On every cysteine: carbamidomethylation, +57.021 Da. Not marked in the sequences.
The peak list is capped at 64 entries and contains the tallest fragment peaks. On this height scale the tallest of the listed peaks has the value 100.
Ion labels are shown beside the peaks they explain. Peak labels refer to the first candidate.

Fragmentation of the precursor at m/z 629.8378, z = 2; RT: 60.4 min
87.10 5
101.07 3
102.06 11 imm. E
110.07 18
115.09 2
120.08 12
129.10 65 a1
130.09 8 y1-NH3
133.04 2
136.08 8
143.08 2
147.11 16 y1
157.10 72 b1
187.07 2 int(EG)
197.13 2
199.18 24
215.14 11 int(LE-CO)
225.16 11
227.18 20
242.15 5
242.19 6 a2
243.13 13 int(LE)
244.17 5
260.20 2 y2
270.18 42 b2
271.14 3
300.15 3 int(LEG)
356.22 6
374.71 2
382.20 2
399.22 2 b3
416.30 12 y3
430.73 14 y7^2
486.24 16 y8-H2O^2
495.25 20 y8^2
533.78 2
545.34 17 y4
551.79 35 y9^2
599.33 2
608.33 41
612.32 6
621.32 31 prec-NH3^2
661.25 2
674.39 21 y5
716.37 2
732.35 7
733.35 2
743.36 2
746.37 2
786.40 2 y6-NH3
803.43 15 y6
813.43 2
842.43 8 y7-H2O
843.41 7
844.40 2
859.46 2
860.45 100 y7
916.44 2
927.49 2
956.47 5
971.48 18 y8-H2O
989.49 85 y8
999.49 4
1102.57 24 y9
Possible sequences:
1. [+43.0058]-LLEGEEERLK (99%)
Modifications: carbamylation on the N-terminus; Mass error: +3.6 ppm; Intensity explained: 74%; Order not fixed by the main ion series: none

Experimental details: Sample origin: Homo sapiens. The sample: strain: U2OS; treatment: hydroxyurea; time: 2 h; extract: His10-SUMO-2 conjugate purification (denaturing). Cleavage enzyme: trypsin. Method used for fragmentation: HCD.